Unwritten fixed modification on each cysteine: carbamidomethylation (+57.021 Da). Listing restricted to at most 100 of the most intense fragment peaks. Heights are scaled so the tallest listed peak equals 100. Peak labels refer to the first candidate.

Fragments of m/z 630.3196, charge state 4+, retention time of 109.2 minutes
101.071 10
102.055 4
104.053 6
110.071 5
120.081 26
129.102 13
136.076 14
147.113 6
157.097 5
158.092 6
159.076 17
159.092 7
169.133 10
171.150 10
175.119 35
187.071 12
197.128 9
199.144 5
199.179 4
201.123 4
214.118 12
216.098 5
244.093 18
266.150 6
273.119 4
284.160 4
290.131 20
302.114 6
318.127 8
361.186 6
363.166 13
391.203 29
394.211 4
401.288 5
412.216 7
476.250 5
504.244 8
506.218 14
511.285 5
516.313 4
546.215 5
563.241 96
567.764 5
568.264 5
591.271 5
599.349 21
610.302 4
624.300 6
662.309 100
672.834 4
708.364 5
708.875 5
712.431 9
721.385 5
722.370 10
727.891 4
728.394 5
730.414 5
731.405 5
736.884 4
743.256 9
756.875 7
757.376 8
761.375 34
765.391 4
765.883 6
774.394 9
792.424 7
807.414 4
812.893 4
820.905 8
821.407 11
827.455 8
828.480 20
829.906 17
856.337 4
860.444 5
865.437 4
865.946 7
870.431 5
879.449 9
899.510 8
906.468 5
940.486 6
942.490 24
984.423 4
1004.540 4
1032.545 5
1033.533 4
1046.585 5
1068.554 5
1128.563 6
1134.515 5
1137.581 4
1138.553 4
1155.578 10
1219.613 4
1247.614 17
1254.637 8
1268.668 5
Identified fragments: 175.12 y1 +R | 506.22 y4 +DTD | 563.24 y5 +G | 662.31 y6 +V | 761.38 y7 +V | 860.44 y8 +V | 187.07 b2 +DA | 244.09 b3 +G | 504.24 b5 +FL | 591.27 b6 +S | 1134.52 b10 | 567.76 b10++ | 1247.61 b11 +L | 624.30 b11++ | 672.83 b12++ +P | 722.37 b13++ +V | 765.88 b14++ +S | 829.91 b15++ +Q | 879.45 b16++ +V | 158.09 y1-NH3 | 273.12 y2-NH3 | 546.22 y5-NH3 | 1254.64 y12-NH3 | 756.88 b14-H2O++ | 757.38 b14-NH3++ | 820.91 b15-H2O++ | 821.41 b15-NH3++ | 870.43 b16-H2O++ | 159.08 a2 | 216.10 a3 | 476.25 a5 | 1219.61 a11 | 129.10 int VG-CO | 157.10 int VG | 169.13 int PV-CO | 171.15 int VV-CO | 197.13 int PV | 199.14 int VV | 201.12 int LS | 266.15 int PVS-H2O | 284.16 int PVS | 412.22 int PVSQ | 511.29 int PVSQV | 101.07 imm Q | 110.07 imm H | 120.08 imm F | 136.08 imm Y | 568.26 b10++ M+1
Hits:
1) DAGFLSYKDHLPVSQVVVGDTDR (prob. 99%)
PTMs: none | Formula: C111H172N30O37 | Calculated mass: 2517.2500 Da | Precursor mass error: -0.3 ppm | Matched intensity: 62% | Backbone bonds with an ion: 15 of 22 | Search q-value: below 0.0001 | Protein: Contactin-associated protein-like 2 (Cntnap2, Q9CPW0) | Precursor neutral mass: 2517.249 Da | Order not shown by the fragments: D1-A2, F4-L5, Y7-H10, D20-D22
Probably co-isolated: MWDDLPEVVR (2+), giving 318.13 b2 | 599.35 y5 | 712.43 y6 | 827.46 y7 | 942.49 y8 | 1128.56 y9

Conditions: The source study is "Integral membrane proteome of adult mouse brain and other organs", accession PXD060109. The sample was prepared from Mus musculus. Sample details: genotype: wild type; material: forebrain; extract: integral membrane fraction (carbonate-extracted); time: adult. The protease here was trypsin.